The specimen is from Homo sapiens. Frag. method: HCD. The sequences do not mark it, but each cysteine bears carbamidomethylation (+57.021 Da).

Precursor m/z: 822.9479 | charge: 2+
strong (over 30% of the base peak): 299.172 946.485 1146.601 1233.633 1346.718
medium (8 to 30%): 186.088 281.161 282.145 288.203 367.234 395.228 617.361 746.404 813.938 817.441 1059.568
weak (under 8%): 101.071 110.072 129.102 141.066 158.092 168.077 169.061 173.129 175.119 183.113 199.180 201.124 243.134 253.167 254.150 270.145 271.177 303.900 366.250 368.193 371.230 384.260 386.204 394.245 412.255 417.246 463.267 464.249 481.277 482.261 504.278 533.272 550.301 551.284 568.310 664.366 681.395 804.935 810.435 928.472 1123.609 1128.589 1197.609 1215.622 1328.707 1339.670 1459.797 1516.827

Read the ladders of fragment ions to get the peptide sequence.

The precursor, m/z 822.9479 with charge state 2+, has neutral mass 1643.881 Da.

Series: y; read from: C-terminus; start: water plus a proton (19.018):
y1 175.119: +156.101 = R
y2 288.203: +113.084 = L/I
y3 417.246: +129.043 = E
y4 504.278: +87.032 = S
y5 617.361: +113.083 = L/I
y6 746.404: +129.043 = possibly E
y7 817.441: +71.037 = A
y8 946.485: +129.044 = E
y9 1059.568: +113.083 = L/I
y10 1146.601: +87.033 = S
y11 1233.633: +87.032 = S
y12 1346.718: +113.085 = L/I
y13 1459.797: +113.079 = L/I
y14 1516.827: +57.030 = G
Step from the last y ion to MH+: 128.06 = Q

From a start of one proton (1.007), the b ions read from the N-terminal end:
b2 186.088: +185.081 = maybe A + N, or G + Q; order not shown
b3 299.172: +113.084 = L/I
b4 412.255: +113.083 = L/I

Sequence with mass gaps: QGLLSSLEA[129.043]LSELR. Any L could be I.

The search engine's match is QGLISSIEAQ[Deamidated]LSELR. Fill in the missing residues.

- Q[Deamidated]: calculated 129.043, observed 129.043
Calculated mass 1643.873 Da; observed 1643.881 Da.

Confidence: 99%
Annotated peaks: 1233.633 -> y_11 | 299.172 -> b_3 | 946.485 -> y_8 | 1146.601 -> y_10 | 1346.718 -> y_12 | 813.938 -> p-H2O++ | 1059.568 -> y_9 | 817.441 -> y_7 | 186.088 -> b_2 | 282.145 -> b_3-NH3 | 746.404 -> y_6 | 288.203 -> y_2 | 617.361 -> y_5 | 395.228 -> b_4-NH3 | 281.161 -> b_3-H2O | 504.278 -> y_4 | 168.077 -> b_2-H2O | 271.177 -> a_3 | 1215.622 -> y_11-H2O | 175.119 -> y_1 | 1459.797 -> y_13 | 482.261 -> b_5-NH3 | 394.245 -> b_4-H2O | 928.472 -> y_8-H2O | 412.255 -> b_4 | 384.260 -> a_4 | 158.092 -> a_2 | 201.124 -> internal-IS | 1516.827 -> y_14 | 481.277 -> b_5-H2O | 169.061 -> b_2-NH3 | 417.246 -> y_3 | 183.113 -> internal-IS-H2O | 1328.707 -> y_12-H2O | 568.310 -> b_6-H2O | 101.071 -> a_1 | 1128.589 -> y_10-H2O | 173.129 -> internal-IS-CO | 810.435 -> b_8-H2O | 1339.670 -> b_13-H2O | 681.395 -> b_7-H2O | 371.230 -> internal-GLIS | 1123.609 -> b_11-H2O | 243.134 -> internal-IE